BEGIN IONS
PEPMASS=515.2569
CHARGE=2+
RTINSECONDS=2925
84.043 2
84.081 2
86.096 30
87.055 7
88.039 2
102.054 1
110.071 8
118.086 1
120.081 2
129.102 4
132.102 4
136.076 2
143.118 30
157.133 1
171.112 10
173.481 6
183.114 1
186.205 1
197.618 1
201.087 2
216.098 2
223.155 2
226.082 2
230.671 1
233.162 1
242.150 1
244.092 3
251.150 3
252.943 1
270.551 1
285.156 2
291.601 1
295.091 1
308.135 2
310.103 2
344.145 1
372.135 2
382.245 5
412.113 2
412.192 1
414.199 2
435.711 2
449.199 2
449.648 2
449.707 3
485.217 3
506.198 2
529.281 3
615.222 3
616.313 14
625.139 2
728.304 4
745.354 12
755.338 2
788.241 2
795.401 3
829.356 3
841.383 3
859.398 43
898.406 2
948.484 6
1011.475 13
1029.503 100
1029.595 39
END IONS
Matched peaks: 1029.503 precursor | 859.398 y7 | 86.096 immonium L/I | 143.118 a2 | 616.313 y5 | 745.354 y6 | 171.112 b2 | 110.071 immonium H | 87.055 immonium N | 382.245 y3 | 132.102 y1 | 485.217 internal SM(+15.99)HL | 795.401 y7-CH4SO | 449.707 b8(2+) | 251.150 internal HL | 529.281 y4 | 841.383 y7-H2O | 244.092 internal NE | 285.156 b3 | 223.155 internal HL-CO | 226.082 internal NE-H2O | 216.098 internal NE-CO | 898.406 b8 | 414.199 b4 | 84.043 immonium E-H2O | 372.135 internal SM(+15.99)H | 102.054 immonium E
ID: GLNESM(+15.99)HLI (99%)
PTMs: oxidation on M6 | Molecular formula: C43H72N12O15S | Theoretical neutral mass: 1028.4961 Da | Matched intensity: 71% | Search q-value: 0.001 | Species: Homo sapiens | Observed mass: 1028.499 Da | Order not fixed by the main ion series: G1-L2, H7-L8

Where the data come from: The sample was obtained from Homo sapiens. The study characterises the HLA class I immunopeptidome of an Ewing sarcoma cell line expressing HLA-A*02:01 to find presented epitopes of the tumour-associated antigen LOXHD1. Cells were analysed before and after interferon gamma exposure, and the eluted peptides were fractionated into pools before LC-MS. Conditions of this sample: run type: fraction series; strain: SK-N-MC expressing HLA-A*02:01; material: cells; health: Ewing sarcoma; treatment: untreated; extract: HLA class I peptides (bb7.2 immunoprecipitation); fraction: 3. The experiment did not involve protease digestion of the sample. Instrument for these spectra: Orbitrap Fusion.